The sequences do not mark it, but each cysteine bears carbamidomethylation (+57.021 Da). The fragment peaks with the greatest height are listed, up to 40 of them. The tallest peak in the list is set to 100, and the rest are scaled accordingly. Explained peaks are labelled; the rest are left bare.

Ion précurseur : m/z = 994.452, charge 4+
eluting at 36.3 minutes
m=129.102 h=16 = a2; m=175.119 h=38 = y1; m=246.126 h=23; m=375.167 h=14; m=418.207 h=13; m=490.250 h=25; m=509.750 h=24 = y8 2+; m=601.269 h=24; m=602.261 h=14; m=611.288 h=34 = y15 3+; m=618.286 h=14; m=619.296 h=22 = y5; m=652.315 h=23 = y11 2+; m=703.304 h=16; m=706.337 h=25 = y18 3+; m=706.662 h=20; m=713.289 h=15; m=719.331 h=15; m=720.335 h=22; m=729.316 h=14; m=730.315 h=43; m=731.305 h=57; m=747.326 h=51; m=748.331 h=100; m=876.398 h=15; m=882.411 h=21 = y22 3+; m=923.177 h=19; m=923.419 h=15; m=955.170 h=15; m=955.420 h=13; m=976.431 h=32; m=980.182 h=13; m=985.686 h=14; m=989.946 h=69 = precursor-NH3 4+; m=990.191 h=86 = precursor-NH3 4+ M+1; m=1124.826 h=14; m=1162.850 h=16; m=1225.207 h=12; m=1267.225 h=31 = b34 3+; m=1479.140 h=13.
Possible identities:
* GVEGELGNEESLDRNEEGLDRNEEGLDRNEESLDR at M+1 (confidence 55%)
Neutral mass: 3973.779 Da (M+1 peak)

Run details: In terms of species, the sample is from Homo sapiens. Proteolysis: trypsin. How were the ions fragmented? By HCD.